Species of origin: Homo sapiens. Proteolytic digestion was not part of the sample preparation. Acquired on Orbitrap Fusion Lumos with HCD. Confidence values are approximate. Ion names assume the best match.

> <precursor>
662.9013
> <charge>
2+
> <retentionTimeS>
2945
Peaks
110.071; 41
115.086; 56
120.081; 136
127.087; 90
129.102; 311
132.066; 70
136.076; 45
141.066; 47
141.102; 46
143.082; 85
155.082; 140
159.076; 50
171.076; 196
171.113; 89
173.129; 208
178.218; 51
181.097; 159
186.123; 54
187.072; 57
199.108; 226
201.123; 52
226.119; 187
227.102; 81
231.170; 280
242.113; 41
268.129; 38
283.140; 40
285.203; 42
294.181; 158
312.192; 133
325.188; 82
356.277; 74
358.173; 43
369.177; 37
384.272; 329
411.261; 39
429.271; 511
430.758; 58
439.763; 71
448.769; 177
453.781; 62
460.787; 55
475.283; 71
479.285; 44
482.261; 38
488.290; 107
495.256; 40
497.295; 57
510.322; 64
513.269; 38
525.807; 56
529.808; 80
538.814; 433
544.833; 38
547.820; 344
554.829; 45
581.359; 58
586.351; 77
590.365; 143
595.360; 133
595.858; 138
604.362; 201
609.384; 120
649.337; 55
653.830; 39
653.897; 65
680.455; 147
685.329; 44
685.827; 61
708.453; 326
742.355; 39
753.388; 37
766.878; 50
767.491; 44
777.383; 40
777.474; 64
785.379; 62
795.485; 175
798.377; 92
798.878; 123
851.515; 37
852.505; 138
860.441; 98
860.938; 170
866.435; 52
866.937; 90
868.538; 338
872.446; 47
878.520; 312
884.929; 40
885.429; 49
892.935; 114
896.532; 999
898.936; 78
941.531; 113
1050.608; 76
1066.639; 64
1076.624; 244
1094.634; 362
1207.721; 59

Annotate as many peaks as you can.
{"896.532": "b8", "429.271": "y4", "538.814": "b10-H2O++", "1094.634": "b10", "547.820": "b10++", "868.538": "a8", "384.272": "b3", "708.453": "b6", "878.520": "b8-H2O", "231.170": "y2", "1076.624": "b10-H2O", "199.108": "internal-TP", "604.362": "b11++", "226.119": "internal-PQ", "448.769": "b8++", "795.485": "b7", "181.097": "internal-TP-H2O", "294.181": "internal-PTL-H2O", "680.455": "a6", "595.858": "b11-H2O++ M+1", "312.192": "internal-PTL", "595.360": "b11-H2O++", "609.384": "b5", "941.531": "y9", "488.290": "b9-H2O++", "171.113": "internal-TP-CO", "325.188": "internal-VPQ", "356.277": "a3", "439.763": "b8-H2O++", "653.897": "parent-H2O++", "777.474": "b7-H2O", "1066.639": "a10", "1207.721": "b11", "497.295": "b9++", "767.491": "a7", "285.203": "b2", "411.261": "y4-H2O", "513.269": "internal-PQVST"}

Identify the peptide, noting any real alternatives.
1. RKVPQVSTPTLV - 0.99

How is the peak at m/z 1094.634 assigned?
That peak, m/z 1094.634, is b10: the first 10 residues (RKVPQVSTPT), charge 1+.

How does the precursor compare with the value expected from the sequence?
Expected m/z 662.9010; deviation +0.5 ppm.

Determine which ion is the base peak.
The peak at m/z 896.532 belongs to b8, i.e. the first 8 residues (RKVPQVST), charge 1+.